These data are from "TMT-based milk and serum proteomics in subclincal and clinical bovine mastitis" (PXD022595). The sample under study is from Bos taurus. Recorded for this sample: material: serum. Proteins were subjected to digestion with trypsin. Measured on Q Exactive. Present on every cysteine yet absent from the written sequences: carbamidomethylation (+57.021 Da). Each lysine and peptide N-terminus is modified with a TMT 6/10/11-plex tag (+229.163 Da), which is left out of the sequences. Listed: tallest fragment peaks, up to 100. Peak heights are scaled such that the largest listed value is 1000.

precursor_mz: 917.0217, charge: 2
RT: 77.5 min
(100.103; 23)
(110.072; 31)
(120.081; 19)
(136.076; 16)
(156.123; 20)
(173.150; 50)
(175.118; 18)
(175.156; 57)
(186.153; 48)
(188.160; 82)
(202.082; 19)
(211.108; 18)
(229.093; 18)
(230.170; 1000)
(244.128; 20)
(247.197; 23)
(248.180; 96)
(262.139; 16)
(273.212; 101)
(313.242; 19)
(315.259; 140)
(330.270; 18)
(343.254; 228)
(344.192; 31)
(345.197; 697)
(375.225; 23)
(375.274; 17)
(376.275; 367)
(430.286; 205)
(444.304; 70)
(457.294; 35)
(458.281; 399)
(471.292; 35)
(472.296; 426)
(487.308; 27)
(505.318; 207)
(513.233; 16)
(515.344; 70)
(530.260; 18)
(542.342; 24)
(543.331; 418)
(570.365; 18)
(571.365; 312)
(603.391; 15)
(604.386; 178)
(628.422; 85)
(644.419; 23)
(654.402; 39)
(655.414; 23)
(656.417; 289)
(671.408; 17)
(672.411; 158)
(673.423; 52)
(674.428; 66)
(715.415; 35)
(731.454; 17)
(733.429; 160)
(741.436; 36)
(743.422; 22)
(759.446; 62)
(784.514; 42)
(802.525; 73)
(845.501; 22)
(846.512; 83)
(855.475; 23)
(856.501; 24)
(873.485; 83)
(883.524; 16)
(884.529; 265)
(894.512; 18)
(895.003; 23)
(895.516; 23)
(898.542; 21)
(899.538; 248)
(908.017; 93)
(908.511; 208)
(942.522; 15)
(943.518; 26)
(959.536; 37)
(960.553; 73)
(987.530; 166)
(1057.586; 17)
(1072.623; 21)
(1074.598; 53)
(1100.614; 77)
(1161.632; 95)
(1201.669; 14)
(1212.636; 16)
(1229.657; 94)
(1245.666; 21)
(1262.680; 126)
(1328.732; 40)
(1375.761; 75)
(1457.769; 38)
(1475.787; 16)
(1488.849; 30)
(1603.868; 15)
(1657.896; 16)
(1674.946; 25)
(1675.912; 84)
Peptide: DILTSNNIEVEK (0.99)
Elemental formula: C74[13C]8H139N17[15N]2O27 | Precursor error: -0.5 ppm | Explained intensity: 59% | Backbone bonds with an ion: 11 of 11 | From protein: Apolipoprotein D (APOD, Q32KY0) | Protein positions: 165-176 | Precursor neutral mass: 1832.029 Da | Order not shown by the fragments: none
Annotated peaks: 376.28 y1, 505.32 y2, 604.39 y3, 733.43 y4, 846.51 y5, 960.55 y6, 1074.60 y7, 1161.63 y8, 1262.68 y9, 1375.76 y10, 1488.85 y11, 345.20 b1, 458.28 b2, 571.37 b3, 672.41 b4, 759.45 b5, 873.49 b6, 987.53 b7, 1100.61 b8, 1229.66 b9, 1328.73 b10, 1457.77 b11, 487.31 y2-H2O, 715.42 y4-H2O, 654.40 b4-H2O, 741.44 b5-H2O, 855.48 b6-H2O, 1212.64 b9-NH3, 430.29 a2, 644.42 a4, 731.45 a5, 959.54 a7, 1072.62 a8, 1201.67 a9, 908.02 prec-H2O++, 908.51 prec-NH3++, 202.08 internal SN, 229.09 internal NN, 230.17 tag ion